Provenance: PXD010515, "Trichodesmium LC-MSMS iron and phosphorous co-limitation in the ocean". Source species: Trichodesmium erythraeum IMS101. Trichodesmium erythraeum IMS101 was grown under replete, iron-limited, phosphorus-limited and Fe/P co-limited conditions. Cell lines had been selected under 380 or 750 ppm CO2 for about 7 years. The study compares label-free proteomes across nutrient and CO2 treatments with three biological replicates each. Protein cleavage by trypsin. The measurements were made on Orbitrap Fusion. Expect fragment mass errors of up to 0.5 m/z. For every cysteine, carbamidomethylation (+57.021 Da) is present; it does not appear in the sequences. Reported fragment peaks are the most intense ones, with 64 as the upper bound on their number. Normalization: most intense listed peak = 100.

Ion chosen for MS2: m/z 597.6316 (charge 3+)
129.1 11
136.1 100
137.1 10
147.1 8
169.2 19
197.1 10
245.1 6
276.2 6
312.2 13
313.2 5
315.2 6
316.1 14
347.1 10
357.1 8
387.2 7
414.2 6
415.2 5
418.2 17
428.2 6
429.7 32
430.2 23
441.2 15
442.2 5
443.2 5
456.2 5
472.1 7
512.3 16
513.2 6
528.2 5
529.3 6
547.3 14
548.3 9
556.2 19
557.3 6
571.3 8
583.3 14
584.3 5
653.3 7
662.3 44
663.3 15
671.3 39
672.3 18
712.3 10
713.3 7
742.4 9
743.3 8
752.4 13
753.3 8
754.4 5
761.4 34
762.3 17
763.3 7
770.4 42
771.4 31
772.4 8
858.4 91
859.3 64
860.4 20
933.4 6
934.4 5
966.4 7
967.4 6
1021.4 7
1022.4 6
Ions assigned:
129.1: y1-H2O+
136.1: immonium Y
147.1: y1+
276.2: y2+
315.2: b3+
347.1: y3+
418.2: y4+
429.7: y8++
443.2: b5+
529.3: y5-H2O+
547.3: y5+
556.2: b6+ or b11-H2O++
653.3: b7-H2O+
662.3: y6+
663.3: y6+ isotope
671.3: b7+
672.3: b7+ isotope
752.4: b8-H2O+
761.4: y7+
762.3: y7+ isotope
770.4: b8+
858.4: y8+
859.3: y8+ isotope
933.4: b9+
1021.4: y9+
Plausible peptides:
1. AKDAGLDVYPVDEAAEK - 99%
Modified residues: none; Molecular formula: C78H123N19O29; Calculated monoisotopic mass: 1789.8734 Da; Matched intensity: 63%; Bond coverage: 12 of 16; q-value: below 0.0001; Protein match: Ketol-acid reductoisomerase (NADP(+)) (ilvC, Q10WP7); Taxon: Trichodesmium erythraeum; Neutral mass: 1789.873 Da